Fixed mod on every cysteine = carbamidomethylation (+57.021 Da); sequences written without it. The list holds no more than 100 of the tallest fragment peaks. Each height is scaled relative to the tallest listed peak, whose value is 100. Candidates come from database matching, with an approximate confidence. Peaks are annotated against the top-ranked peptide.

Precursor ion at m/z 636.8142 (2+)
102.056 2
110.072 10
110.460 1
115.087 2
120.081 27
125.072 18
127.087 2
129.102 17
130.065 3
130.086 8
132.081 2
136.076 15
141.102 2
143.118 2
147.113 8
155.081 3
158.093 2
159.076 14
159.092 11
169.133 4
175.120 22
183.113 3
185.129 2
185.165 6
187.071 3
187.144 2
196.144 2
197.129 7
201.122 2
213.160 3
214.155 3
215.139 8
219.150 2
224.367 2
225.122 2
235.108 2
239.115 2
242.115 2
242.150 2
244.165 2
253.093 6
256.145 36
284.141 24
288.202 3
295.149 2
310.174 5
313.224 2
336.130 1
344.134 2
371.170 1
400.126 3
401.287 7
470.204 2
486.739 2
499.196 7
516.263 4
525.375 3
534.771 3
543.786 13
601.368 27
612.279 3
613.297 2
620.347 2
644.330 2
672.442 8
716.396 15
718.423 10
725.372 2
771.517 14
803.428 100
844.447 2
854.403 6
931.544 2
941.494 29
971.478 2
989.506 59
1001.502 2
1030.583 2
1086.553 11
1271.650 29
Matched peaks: 175.120 [y1+] | 288.202 [y2+] | 401.287 [y3+] | 601.368 [y5+] | 716.396 [y6+] | 803.428 [y7+] | 989.506 [y8+] | 1086.553 [y9+] | 543.786 [y9++] | 187.071 [b2+] | 470.204 [b4+] | 158.093 [y1-NH3+] | 486.739 [y8-NH3++] | 534.771 [y9-H2O++] | 159.076 [a2+] | 256.145 [int PW-CO] | 284.141 [int PW] | 371.170 [int PWS] | 102.056 [imm(E)] | 159.092 [imm(W)]
Top candidate: DAPWSDAELLR - firm
Mods: none
Chemical formula: C56H85N15O19
Monoisotopic mass: 1271.6146 Da
Matched intensity: 52%
Bonds covered: 8 of 10
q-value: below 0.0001
Observed mass: 1271.614 Da

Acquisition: The analysed material came from Verticillium dahliae JR2. Recorded for this sample: strain: JR2; material: mycelium; medium: potato dextrose medium; time: 72 h growth; extract: GFP-Trap affinity pull-down. Enzyme: trypsin. Note that the instrument was Q Exactive HF. Fragment m/z values are singly charged equivalents where a charge could be assigned, and as recorded otherwise.